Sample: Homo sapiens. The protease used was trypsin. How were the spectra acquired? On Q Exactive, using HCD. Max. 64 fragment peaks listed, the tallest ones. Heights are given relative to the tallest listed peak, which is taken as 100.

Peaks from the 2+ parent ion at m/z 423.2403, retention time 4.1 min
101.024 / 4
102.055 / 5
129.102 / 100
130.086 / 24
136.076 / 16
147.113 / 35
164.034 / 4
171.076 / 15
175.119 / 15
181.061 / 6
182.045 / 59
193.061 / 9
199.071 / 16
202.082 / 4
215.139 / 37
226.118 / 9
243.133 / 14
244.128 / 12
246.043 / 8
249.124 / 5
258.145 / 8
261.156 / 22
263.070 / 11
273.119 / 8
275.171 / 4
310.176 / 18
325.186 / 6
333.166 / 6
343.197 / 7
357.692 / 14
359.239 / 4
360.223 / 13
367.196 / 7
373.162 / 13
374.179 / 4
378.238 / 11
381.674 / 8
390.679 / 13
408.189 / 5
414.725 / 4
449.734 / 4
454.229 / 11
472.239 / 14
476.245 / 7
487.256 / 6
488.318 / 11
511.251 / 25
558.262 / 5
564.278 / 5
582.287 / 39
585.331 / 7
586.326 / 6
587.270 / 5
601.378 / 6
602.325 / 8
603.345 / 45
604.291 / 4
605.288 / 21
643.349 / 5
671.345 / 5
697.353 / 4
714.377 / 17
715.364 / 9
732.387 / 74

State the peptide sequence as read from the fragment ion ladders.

The neutral mass of the precursor (m/z 423.2403, 2+) is 844.466 Da.

The y series is read from the C-terminus and starts from water plus a proton (19.018):
y1 147.113: +128.095 = K
y2 261.156: +114.043 = N
y3 360.223: +99.067 = V
y4 488.318: +128.095 = K
y5 603.345: +115.027 = D
y6 732.387: +129.042 = E
Delta (MH+ - last y): 113.09 = L/I

The peptide in the match is IEDKVNK, at 844.465 Da by calculation. The mass differences alone cannot distinguish L from I.

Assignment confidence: 0.99
Fragment annotation:
147.113	y1
261.156	y2
360.223	y3
488.318	y4
603.345	y5
732.387	y6
243.133	b2
129.102	y1-H2O
130.086	y1-NH3
244.128	y2-NH3
343.197	y3-NH3
714.377	y6-H2O
715.364	y6-NH3
357.692	y6-H2O++
215.139	a2
414.725	parent-NH3++
472.239	int. EDKV
102.055	imm(E)